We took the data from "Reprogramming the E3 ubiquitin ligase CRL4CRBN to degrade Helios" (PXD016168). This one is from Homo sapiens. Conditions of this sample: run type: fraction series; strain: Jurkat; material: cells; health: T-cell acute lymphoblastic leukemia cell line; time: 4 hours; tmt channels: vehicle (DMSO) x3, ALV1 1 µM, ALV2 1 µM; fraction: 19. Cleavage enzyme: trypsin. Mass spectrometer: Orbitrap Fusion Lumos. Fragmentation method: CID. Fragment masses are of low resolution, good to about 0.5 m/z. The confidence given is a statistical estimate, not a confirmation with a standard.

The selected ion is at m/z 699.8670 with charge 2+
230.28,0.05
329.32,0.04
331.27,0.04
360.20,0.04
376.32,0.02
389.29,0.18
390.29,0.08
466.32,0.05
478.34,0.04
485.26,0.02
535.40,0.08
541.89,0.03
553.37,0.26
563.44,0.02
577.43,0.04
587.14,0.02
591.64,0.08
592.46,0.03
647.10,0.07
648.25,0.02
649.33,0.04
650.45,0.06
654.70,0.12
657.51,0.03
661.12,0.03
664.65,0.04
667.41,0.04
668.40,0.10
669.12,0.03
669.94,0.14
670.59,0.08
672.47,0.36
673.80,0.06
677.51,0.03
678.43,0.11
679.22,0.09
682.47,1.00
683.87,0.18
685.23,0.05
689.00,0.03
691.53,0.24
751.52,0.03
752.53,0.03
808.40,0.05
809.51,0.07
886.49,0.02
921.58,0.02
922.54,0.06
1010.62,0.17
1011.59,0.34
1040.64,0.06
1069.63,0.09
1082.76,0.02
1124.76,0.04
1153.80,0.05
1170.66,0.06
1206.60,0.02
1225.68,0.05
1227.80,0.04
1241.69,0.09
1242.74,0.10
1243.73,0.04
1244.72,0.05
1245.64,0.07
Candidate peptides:
  (+229.16)-TFIC(+57.02)GSDLTR (prob. 0.90)
Mods: a TMT 6/10/11-plex tag on the N-terminus and carbamidomethylation on C4 | Formula: C57[13C]4H100N15[15N]O19S | Calculated mass: 1397.7176 Da | Backbone bonds with an ion: 4 of 9 | Source protein: Zinc finger protein 566 (ZNF566, Q969W8) | Measured neutral mass: 1397.719 Da | Order taken from the database: I3-C4, G5-D7, L8-R10
Marked peaks:
y3: 389.29
y8: 921.58
b1: 331.27
b2: 478.34
b4: 751.52
b7: 1010.62
b9-H2O: 1206.60
a3: 563.44